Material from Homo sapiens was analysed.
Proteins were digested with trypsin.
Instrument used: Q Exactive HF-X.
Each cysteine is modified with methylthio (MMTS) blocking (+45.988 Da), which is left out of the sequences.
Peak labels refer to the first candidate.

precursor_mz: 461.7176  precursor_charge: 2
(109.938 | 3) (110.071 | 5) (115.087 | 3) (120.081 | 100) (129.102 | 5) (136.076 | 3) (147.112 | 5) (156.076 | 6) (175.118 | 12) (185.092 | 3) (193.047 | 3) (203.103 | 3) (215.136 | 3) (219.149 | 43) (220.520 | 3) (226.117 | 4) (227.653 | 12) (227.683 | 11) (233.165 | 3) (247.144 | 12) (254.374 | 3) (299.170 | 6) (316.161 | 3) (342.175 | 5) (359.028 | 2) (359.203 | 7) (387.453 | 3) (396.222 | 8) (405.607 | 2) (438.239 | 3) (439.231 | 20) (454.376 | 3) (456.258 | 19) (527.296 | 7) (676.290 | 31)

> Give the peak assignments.
175.118: y1 +R; 359.203: y3 +PS; 456.258: y4 +P; 527.296: y5 +A; 676.290: y6 +C; 247.144: b2 +FV; 342.175: y3-NH3; 438.239: y4-H2O; 439.231: y4-NH3; 219.149: a2; 185.092: internal PS; 120.081: imm. F

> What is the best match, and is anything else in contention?
FVCAPPSR
Confidence in the match: 99%

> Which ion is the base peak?
The peak at m/z 120.081 is imm. F: the immonium ion of phenylalanine.

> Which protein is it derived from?
Nuclear pore membrane glycoprotein 210 (NUP210, Q8TEM1), residues 744 to 751.

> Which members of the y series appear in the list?
y1, y3, y4, y5 and y6.